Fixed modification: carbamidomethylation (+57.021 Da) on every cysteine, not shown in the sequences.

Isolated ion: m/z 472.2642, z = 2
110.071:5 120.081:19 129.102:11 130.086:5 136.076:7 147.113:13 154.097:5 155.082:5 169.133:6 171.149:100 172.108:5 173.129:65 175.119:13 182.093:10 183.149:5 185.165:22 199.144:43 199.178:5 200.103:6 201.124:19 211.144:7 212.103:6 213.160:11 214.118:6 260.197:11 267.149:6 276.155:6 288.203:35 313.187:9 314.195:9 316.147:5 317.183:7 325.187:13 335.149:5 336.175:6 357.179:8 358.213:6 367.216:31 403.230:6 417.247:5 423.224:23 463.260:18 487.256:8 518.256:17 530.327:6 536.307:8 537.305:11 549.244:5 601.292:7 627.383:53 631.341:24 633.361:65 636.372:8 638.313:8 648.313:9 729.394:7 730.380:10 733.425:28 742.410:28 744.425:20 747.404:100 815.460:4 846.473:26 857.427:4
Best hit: QAILDDLR
Assignment confidence: more likely than not
Alternatives: QAIIDDLR - less likely
Fragment matches (best match):
288.203,y2
631.341,y5
744.425,y6
463.260,precursor-H2O^2
518.256,y4
175.119,y1
182.093,b2-H2O
313.187,b3
638.313,b6-H2O
403.230,y3
200.103,b2
172.108,a2
815.460,y7

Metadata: Sample: Scophthalmus maximus. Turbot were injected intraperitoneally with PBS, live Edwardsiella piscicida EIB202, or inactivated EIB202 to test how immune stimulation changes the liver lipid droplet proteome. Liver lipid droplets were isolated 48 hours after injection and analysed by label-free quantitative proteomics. The protein sample was treated with trypsin for digestion. Acquired on Q Exactive HF with HCD.